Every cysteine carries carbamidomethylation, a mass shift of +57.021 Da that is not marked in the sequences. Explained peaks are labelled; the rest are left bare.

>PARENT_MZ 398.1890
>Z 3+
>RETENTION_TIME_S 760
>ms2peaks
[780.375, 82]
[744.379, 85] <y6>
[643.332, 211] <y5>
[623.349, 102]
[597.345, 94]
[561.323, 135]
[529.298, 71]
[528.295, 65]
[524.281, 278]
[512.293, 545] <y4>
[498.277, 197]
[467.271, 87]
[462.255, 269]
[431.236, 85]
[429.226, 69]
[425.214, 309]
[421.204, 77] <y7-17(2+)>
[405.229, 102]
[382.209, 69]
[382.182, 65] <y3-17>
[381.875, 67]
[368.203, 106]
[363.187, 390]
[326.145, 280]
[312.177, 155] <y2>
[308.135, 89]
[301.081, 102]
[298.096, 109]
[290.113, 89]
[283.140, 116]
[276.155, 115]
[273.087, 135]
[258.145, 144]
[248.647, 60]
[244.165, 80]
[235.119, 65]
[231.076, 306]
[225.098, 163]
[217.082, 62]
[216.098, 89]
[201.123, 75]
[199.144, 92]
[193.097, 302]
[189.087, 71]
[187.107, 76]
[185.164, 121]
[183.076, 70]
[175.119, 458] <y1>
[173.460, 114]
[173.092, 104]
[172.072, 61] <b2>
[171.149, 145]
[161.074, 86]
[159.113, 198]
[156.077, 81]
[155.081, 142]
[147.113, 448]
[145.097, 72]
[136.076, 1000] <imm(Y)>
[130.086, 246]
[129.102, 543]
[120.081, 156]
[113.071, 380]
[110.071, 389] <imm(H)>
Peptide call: NGYNTMISHR 0.99
Modifications: none | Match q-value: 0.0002 | Order not fixed by the main ion series: N1-G2, Y3-N4, I7-S8

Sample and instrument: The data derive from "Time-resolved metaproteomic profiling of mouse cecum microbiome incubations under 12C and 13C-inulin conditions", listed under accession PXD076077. The proteins were cleaved with trypsin. Mass spectrometer: Orbitrap Fusion. Fragmentation method: HCD.